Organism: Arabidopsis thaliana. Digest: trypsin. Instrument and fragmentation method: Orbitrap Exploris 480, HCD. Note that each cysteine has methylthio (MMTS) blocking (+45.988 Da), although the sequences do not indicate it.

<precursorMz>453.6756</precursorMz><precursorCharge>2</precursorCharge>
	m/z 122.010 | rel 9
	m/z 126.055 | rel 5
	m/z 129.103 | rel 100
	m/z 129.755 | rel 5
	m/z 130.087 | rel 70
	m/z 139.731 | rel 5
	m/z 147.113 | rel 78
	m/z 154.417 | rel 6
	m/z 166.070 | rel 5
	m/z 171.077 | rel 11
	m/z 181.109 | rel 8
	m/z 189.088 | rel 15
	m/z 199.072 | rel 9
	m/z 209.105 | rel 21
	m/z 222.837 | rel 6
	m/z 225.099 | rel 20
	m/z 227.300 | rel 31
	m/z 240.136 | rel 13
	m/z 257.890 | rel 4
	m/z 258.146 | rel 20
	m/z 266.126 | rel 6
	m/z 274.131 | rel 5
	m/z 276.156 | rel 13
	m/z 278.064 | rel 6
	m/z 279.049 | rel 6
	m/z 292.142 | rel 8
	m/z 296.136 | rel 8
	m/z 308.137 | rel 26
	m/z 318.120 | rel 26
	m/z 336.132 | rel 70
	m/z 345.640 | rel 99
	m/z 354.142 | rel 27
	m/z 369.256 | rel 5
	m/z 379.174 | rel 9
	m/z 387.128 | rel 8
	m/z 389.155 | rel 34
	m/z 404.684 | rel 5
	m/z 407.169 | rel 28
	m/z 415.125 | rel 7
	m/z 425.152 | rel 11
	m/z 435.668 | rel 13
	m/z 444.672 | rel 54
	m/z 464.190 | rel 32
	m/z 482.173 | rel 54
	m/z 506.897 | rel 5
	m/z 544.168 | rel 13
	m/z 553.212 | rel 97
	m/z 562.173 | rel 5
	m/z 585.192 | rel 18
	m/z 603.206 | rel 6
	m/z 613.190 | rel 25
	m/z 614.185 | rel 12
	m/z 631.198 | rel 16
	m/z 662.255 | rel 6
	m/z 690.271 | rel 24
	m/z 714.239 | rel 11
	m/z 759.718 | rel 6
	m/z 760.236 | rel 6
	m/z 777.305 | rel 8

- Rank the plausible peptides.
    ESHAGCEK: very strong, 99%

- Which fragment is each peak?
  y1-H2O = 129.103; y1-NH3 = 130.087; y1 = 147.113; HA-CO internal = 181.109; a2 = 189.088; b2-H2O = 199.072; HA internal = 209.105; SH internal = 225.099; y2-H2O = 258.146; HAG internal = 266.126; y2 = 276.156; AGC internal = 278.064; CE internal = 279.049; SHA internal = 296.136; b3-H2O = 336.132; y6 2+ = 345.640; b3 = 354.142; y7 2+ = 389.155; b4-H2O = 407.169; HAGC internal = 415.125; y3 = 425.152; p-H2O 2+ = 444.672; b5-H2O = 464.190; y4 = 482.173; y5 = 553.212; a6 = 603.206; b6-H2O = 613.190; b6 = 631.198; y6 = 690.271; b7 = 760.236; y7 = 777.305

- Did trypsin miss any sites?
  None were missed.